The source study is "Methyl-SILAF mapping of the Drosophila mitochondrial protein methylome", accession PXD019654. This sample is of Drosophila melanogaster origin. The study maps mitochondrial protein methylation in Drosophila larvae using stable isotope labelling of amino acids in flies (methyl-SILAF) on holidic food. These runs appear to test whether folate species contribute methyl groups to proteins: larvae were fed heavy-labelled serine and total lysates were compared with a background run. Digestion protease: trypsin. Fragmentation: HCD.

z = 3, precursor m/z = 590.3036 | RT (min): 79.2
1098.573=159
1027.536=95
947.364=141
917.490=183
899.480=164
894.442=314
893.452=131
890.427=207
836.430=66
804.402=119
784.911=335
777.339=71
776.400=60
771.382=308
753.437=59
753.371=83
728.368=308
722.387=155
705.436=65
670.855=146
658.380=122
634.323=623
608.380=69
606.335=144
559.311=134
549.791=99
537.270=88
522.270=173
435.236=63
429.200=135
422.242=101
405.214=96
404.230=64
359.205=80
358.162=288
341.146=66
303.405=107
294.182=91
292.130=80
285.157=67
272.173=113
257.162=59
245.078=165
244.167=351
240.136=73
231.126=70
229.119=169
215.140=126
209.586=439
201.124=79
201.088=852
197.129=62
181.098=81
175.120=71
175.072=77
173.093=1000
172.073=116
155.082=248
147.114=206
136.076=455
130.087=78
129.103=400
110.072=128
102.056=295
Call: AELDELAQKHPDQFK (99%)
Elemental formula: C78H121N21O26
Precursor error: +5.5 ppm
Share of listed intensity explained: 59%
Backbone bonds with an ion: 13 of 14
Observed mass: 1767.889 Da
Peaks accounted for:
1098.573=159 = y_9
1027.536=95 = y_8
947.364=141 = none
917.490=183 = none
899.480=164 = y_7
894.442=314 = none
893.452=131 = none
890.427=207 = none
836.430=66 = none
804.402=119 = none
784.911=335 = y_13^2
777.339=71 = none
776.400=60 = y_13-NH3^2
771.382=308 = y_6
753.437=59 = none
753.371=83 = y_6-H2O
728.368=308 = y_12^2
722.387=155 = none
705.436=65 = none
670.855=146 = y_11^2
658.380=122 = none
634.323=623 = y_5
608.380=69 = none
606.335=144 = y_10^2
559.311=134 = none
549.791=99 = y_9^2
537.270=88 = y_4
522.270=173 = none
435.236=63 = none
429.200=135 = b_4
422.242=101 = y_3
405.214=96 = y_3-NH3
404.230=64 = y_3-H2O
359.205=80 = none
358.162=288 = int. ELD
341.146=66 = int. PDQ
303.405=107 = none
294.182=91 = y_2
292.130=80 = none
285.157=67 = none
272.173=113 = none
257.162=59 = int. QK
245.078=165 = int. DE
244.167=351 = none
240.136=73 = none
231.126=70 = none
229.119=169 = int. LD
215.140=126 = none
209.586=439 = none
201.124=79 = int. LD-CO
201.088=852 = b_2
197.129=62 = none
181.098=81 = none
175.120=71 = none
175.072=77 = none
173.093=1000 = a_2
172.073=116 = none
155.082=248 = none
147.114=206 = y_1
136.076=455 = none
130.087=78 = y_1-NH3
129.103=400 = y_1-H2O
110.072=128 = imm H
102.056=295 = imm E